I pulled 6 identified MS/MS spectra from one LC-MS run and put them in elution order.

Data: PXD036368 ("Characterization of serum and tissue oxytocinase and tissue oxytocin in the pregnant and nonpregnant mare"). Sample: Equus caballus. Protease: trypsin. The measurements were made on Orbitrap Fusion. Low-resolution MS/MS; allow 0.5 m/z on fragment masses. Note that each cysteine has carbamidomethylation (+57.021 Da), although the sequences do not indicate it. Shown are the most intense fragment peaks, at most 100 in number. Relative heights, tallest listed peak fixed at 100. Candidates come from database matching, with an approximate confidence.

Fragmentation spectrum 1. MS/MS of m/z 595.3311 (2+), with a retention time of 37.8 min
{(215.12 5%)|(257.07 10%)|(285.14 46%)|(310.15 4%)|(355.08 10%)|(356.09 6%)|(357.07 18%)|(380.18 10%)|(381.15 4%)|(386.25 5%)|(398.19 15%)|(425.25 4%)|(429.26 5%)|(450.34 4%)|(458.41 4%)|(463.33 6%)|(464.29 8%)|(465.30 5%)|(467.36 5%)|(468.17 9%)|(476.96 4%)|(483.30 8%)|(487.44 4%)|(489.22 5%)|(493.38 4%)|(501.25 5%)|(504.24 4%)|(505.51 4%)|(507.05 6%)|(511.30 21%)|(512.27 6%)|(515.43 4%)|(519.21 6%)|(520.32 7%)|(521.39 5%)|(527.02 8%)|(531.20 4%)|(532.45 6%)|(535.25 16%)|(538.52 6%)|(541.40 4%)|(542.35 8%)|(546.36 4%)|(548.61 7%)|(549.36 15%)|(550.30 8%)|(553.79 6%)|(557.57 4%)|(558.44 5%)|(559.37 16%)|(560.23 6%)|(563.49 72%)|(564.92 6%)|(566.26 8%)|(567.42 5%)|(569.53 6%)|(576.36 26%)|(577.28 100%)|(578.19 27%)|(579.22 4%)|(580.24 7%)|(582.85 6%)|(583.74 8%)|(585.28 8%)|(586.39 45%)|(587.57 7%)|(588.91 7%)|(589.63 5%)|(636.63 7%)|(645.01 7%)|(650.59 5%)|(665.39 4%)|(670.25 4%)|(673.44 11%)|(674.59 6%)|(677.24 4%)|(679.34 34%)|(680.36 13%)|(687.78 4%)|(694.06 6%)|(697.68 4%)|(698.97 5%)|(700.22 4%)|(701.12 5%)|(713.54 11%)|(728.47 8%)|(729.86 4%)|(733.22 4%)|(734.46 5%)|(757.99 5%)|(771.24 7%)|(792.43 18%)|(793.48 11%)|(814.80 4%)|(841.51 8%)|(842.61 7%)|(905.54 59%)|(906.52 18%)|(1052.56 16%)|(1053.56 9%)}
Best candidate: HFLLPM[+15.9949]IFR (prob. 0.95)
Fragment ions:
679.34 → y(5)
792.43 → y(6)
905.54 → y(7)
1052.56 → y(8)
527.02 → y(8)^2+
285.14 → b(2)
398.19 → b(3)
511.30 → b(4)
380.18 → b(3)-18
493.38 → b(4)-18
257.07 → a(2)
586.39 → precursor-18^2+
512.27 → b(4) isotope
680.36 → y(5) isotope
793.48 → y(6) isotope
906.52 → y(7) isotope
1053.56 → y(8) isotope

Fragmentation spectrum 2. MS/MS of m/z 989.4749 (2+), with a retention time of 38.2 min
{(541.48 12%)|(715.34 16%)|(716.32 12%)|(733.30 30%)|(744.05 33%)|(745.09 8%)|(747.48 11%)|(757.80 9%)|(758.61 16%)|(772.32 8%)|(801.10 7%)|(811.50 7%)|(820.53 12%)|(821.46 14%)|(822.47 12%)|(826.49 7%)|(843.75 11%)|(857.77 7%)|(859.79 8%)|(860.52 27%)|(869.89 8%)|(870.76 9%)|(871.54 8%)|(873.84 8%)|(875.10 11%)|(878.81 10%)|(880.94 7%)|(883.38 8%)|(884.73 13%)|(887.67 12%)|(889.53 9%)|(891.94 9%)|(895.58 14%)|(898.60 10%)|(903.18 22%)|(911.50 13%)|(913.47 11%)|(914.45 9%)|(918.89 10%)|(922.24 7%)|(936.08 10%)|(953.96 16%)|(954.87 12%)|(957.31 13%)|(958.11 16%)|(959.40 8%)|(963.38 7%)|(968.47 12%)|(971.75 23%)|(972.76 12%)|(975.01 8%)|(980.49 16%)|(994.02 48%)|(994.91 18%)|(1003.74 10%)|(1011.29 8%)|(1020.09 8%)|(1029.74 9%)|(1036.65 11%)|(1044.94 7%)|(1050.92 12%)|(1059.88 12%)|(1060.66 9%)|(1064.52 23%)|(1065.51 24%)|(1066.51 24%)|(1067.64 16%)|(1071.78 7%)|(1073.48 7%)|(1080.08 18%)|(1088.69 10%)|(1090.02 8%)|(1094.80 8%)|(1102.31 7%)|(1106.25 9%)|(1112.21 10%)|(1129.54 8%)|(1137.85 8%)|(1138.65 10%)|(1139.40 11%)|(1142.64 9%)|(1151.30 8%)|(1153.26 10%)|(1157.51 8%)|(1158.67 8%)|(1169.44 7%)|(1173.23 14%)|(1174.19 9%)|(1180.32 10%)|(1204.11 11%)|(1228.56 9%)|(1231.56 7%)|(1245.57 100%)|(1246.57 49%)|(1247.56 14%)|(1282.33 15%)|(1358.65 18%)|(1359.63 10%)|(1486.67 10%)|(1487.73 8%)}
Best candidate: GM[+15.9949]WTQLPQCIATDELAK (prob. 0.90)
Fragment ions:
747.48 → y(7)
860.52 → y(8)
1245.57 → y(11)
1358.65 → y(12)
1486.67 → y(13)
744.05 → y(13)^2+
733.30 → b(6)
1231.56 → b(10)
1228.56 → y(11)-17
715.34 → b(6)-18
980.49 → precursor-18^2+
1246.57 → y(11) isotope
1359.63 → y(12) isotope
1487.73 → y(13) isotope

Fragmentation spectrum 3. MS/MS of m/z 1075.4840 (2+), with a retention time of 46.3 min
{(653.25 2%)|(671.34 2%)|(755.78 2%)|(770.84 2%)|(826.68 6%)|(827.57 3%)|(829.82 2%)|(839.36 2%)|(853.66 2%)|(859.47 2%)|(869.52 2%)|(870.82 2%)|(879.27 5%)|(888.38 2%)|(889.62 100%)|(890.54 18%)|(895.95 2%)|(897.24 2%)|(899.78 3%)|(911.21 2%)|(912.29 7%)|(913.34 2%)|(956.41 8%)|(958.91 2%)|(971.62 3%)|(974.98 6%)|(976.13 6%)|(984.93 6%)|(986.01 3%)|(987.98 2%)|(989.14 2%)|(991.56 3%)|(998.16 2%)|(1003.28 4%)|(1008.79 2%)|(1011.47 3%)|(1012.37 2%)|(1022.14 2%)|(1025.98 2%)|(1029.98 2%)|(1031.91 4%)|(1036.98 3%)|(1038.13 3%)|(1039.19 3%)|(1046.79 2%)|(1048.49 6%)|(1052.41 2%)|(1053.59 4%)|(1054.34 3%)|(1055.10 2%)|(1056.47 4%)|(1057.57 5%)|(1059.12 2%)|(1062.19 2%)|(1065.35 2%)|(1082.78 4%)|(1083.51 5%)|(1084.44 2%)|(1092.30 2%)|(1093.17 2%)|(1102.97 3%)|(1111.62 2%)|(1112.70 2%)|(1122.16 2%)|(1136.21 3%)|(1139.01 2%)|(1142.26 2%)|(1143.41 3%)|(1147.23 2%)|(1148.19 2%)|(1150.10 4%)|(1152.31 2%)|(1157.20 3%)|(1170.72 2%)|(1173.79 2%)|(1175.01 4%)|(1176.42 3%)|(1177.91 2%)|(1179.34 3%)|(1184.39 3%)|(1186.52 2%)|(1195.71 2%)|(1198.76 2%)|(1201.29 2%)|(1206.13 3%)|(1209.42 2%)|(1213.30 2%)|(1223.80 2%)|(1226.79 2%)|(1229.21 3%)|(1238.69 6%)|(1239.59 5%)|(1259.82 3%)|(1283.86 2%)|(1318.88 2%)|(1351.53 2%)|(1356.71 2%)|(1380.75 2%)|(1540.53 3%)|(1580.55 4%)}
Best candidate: [-17.0265]-QM[+15.9949]DPVTQLYTM[+15.9949]TSSLEYK (prob. 0.90)
Fragment ions:
1351.53 → y(11)
912.29 → b(8)
1176.42 → b(10)
913.34 → b(8) isotope

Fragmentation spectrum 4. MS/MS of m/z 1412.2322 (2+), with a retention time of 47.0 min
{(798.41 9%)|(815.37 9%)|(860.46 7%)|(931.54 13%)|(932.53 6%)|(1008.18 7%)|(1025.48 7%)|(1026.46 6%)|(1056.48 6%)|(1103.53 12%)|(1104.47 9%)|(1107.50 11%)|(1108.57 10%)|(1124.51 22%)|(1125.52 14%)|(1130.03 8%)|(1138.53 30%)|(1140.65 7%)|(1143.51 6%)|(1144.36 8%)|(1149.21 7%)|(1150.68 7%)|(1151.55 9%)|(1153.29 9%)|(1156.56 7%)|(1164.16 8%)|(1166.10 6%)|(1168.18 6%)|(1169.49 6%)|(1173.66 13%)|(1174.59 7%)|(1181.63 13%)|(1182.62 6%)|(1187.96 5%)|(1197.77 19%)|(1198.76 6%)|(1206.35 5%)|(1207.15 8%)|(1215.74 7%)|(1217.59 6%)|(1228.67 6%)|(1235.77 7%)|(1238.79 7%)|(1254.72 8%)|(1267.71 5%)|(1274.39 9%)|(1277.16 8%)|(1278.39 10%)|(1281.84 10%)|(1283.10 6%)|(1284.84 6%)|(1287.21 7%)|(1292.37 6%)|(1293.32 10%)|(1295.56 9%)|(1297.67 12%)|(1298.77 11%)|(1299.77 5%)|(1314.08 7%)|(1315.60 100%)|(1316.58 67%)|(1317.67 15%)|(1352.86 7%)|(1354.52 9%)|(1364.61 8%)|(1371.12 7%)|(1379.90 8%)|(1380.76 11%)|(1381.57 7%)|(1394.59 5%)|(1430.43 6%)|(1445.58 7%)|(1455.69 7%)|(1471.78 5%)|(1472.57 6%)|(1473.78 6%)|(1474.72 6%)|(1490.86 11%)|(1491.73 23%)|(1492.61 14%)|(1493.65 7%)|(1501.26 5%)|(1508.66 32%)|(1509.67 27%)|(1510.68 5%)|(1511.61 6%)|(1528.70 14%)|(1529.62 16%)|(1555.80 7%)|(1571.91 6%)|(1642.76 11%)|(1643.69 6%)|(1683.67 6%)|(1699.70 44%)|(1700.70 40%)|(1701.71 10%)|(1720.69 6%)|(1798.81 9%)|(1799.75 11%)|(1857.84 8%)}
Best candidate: GQILAM[+15.9949]ANPIVGNGGVPDTAALDDLGLSK (prob. 0.90)
Fragment ions:
860.46 → y(8)
931.54 → y(9)
1103.53 → y(11)
1315.60 → y(13)
1471.78 → y(15)
1528.70 → y(16)
1642.76 → y(17)
1699.70 → y(18)
1798.81 → y(19)
815.37 → b(8)
1025.48 → b(10)
1124.51 → b(11)
1181.63 → b(12)
1295.56 → b(13)
1508.66 → b(16)
1297.67 → y(13)-18
798.41 → b(8)-17
1107.50 → b(11)-17
1491.73 → b(16)-17
1267.71 → a(13)
932.53 → y(9) isotope
1104.47 → y(11) isotope
1125.52 → b(11) isotope
1182.62 → b(12) isotope
1298.77 → y(13)-18 isotope
1316.58 → y(13) isotope
1492.61 → b(16)-17 isotope
1509.67 → b(16) isotope
1529.62 → y(16) isotope
1643.69 → y(17) isotope
1700.70 → y(18) isotope
1799.75 → y(19) isotope

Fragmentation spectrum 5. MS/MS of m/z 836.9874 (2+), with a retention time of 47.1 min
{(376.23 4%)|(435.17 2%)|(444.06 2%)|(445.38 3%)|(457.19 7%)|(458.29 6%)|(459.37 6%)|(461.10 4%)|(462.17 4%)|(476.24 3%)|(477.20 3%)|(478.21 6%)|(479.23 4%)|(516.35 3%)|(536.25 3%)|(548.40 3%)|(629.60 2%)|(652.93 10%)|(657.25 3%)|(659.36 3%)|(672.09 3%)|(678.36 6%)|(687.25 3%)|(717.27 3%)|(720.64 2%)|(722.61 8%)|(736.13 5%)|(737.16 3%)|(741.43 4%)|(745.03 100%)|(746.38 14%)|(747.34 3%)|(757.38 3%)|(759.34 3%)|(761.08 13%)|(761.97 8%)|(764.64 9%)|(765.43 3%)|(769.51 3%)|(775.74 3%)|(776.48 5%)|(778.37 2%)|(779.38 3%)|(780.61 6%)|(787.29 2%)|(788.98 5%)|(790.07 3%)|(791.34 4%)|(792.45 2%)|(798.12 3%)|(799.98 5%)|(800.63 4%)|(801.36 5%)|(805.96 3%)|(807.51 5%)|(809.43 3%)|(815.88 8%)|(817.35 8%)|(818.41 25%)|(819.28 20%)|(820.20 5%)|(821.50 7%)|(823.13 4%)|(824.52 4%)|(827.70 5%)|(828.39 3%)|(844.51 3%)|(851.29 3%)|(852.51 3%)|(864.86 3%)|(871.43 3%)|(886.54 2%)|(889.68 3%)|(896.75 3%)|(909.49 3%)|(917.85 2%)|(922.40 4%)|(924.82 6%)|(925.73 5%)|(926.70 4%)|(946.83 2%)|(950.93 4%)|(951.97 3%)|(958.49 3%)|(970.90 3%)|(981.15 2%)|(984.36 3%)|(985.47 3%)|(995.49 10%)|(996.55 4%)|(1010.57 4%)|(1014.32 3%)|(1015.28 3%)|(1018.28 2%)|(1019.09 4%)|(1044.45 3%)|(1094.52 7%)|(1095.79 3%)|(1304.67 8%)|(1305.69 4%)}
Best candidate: IAPSPIVSSGPFLFIK (prob. 0.99)
Fragment ions:
821.50 → y(7)
995.49 → y(9)
1094.52 → y(10)
1304.67 → y(12)
652.93 → y(12)^2+
745.03 → y(14)^2+
678.36 → b(7)
909.49 → b(10)
746.38 → y(6)-18
996.55 → y(9) isotope
1305.69 → y(12) isotope

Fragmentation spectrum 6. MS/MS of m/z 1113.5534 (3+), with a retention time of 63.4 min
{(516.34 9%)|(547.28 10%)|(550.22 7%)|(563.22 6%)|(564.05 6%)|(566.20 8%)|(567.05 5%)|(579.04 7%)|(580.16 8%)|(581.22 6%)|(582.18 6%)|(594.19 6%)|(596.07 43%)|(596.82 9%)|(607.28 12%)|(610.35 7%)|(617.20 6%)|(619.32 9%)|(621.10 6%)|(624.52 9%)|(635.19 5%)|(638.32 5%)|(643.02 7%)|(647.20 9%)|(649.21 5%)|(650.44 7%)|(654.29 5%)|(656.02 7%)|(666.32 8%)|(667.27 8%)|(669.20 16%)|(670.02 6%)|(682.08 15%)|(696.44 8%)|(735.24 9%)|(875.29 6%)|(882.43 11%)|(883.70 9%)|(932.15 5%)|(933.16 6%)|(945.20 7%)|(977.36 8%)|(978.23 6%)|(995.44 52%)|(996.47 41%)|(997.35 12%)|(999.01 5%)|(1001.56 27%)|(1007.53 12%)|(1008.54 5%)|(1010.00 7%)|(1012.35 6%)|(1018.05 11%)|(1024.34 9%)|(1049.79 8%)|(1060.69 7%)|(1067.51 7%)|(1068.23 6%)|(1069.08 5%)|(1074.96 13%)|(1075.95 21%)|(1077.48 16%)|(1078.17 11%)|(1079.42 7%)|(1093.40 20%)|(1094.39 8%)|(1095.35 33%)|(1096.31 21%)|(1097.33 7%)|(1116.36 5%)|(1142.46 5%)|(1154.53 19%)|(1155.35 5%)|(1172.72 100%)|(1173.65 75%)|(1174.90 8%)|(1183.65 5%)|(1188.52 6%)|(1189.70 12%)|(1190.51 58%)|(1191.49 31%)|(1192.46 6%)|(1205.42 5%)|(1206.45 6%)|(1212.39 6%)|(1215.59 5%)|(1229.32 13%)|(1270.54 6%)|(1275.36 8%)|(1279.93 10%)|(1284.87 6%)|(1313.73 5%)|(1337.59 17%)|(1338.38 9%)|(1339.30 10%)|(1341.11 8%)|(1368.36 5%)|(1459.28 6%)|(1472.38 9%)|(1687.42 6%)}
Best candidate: LFSEEEFLPLDPTQELIFPPELM[+15.9949]IM[+15.9949]AEK (prob. 0.90)
Fragment ions:
607.28 → y(5)
996.47 → y(8)
1093.40 → y(9)
1190.51 → y(10)
596.07 → y(10)^2+
1337.59 → y(11)
669.20 → y(11)^2+
1010.00 → y(17)^2+
1067.51 → y(18)^2+
1172.72 → y(20)^2+
1229.32 → y(21)^2+
735.24 → b(6)
882.43 → b(7)
995.44 → b(8)
1074.96 → b(18)^2+
977.36 → b(8)-18
978.23 → b(8)-18 isotope
997.35 → y(8) isotope
1094.39 → y(9) isotope
1191.49 → y(10) isotope